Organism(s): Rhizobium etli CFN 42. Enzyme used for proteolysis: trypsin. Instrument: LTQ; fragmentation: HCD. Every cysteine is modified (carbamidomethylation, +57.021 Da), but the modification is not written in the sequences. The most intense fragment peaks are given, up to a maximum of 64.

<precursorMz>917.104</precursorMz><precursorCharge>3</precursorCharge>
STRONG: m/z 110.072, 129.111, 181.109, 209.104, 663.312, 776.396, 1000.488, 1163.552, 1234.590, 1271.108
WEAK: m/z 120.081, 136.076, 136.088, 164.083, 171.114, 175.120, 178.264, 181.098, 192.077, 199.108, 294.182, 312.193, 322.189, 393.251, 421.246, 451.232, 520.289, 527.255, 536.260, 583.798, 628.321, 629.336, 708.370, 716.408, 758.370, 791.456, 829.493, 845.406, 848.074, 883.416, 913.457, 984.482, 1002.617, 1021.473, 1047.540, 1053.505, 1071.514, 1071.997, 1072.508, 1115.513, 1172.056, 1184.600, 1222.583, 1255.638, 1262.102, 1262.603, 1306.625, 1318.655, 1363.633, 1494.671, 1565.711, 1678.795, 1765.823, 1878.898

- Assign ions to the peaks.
  y1 = 175.12, y2 = 322.19, y3 = 451.23, y5 = 663.31, y6 = 776.40, y7 = 913.46, y8 = 1000.49, y9 = 1163.55, y10 = 1234.59, y11 = 1363.63, y12 = 1494.67, y13 = 1565.71, y14 = 1678.80, y15 = 1765.82, y15^2 = 883.42, y17^2 = 1021.47, y18^2 = 1072.00, y19^2 = 1115.51, y20^2 = 1172.06, y21^2 = 1222.58, y22^2 = 1271.11, y23^2 = 1306.63, b2 = 209.10, b5 = 520.29, b7 = 708.37, b9 = 984.48, b10 = 1071.51, b10^2 = 536.26, b11 = 1184.60, b12 = 1255.64, b12^2 = 628.32, b14^2 = 758.37, y22-18^2 = 1262.10, y22-17^2 = 1262.60, b10-18 = 1053.51, b10-18^2 = 527.26, b11-18^2 = 583.80, a2 = 181.11, internal PT-28 = 171.11, internal PT-18 = 181.10, internal PT = 199.11, internal PTI-18 = 294.18, internal PTI = 312.19, imm H = 110.07, imm F = 120.08, imm Y = 136.08, y18^2 13C = 1072.51

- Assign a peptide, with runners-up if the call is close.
  HAPTISTFESLAMEAYSHLPDEFR [high]

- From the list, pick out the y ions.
  y1, y2, y3, y5, y6, y7, y8, y9, y10, y11, y12, y13, y14, y15, y17, y18, y19, y20, y21, y22 and y23.

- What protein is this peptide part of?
  Hypothetical conserved protein (RHE_CH04086, Q2K2V7), residues 14 to 37.

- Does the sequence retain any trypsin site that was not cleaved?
  No site was missed.

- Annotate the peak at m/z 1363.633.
  The signal at m/z 1363.633 is annotated y11: the last 11 residues (EAYSHLPDEFR), charge 1+.